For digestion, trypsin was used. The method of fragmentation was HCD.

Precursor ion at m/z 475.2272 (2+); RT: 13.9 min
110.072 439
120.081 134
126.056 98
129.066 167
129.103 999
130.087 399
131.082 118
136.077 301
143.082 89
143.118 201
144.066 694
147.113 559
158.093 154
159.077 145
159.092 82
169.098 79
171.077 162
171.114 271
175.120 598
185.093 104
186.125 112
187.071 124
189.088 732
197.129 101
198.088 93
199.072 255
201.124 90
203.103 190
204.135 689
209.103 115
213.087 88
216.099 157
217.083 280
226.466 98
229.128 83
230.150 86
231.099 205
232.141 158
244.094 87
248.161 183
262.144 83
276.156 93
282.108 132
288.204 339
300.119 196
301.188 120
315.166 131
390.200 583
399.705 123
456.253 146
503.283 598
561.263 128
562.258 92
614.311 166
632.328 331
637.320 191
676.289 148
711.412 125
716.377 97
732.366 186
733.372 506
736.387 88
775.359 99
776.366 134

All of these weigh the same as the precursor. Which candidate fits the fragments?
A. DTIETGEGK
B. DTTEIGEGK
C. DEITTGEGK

(B)

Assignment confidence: near certain, 99%
Fragment matches: 129.103: y1-H2O, 130.087: y1-NH3, 147.113: y1, 186.125: y2-H2O, 189.088: a2, 199.072: b2-H2O, 204.135: y2, 217.083: b2, 244.094: internal-GEG, 300.119: b3-H2O, 315.166: y3-H2O, 390.200: y4, 503.283: y5, 614.311: y6-H2O, 632.328: y6, 733.372: y7